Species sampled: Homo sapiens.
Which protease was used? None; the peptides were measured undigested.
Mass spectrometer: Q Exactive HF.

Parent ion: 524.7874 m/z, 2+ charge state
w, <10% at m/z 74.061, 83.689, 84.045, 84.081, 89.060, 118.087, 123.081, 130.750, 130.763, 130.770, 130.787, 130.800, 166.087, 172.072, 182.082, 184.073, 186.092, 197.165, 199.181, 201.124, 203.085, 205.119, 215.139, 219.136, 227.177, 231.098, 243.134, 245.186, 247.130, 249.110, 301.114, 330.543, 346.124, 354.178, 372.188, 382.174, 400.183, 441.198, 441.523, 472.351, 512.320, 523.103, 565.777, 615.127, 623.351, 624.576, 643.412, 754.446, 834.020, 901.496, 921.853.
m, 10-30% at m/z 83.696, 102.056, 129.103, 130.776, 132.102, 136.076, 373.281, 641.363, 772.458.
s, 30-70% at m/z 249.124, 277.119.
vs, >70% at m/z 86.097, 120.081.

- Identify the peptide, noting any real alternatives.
  1) FEEGNVKLL, 0.99

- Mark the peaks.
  {"y1+ +L": 132.102, "y2+ +L": 245.186, "y3+ +K": 373.281, "y4+ +V": 472.351, "y6+ +GN": 643.412, "y7+ +E": 772.458, "y8+ +E": 901.496, "b2+ +FE": 277.119, "y2-H2O+": 227.177, "y7-H2O+": 754.446, "a2+": 249.124, "internal-GN": 172.072, "internal-EGN": 301.114, "internal-EGNV": 400.183, "immonium E-H2O": 84.045, "immonium K-NH3": 84.081, "immonium L/I": 86.097, "immonium E": 102.056, "immonium F": 120.081}

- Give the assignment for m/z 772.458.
  At m/z 772.458: y7+, corresponding to the last 7 residues (EGNVKLL), charge 1+.

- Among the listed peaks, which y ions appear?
  y1, y2, y3, y4, y6, y7 and y8.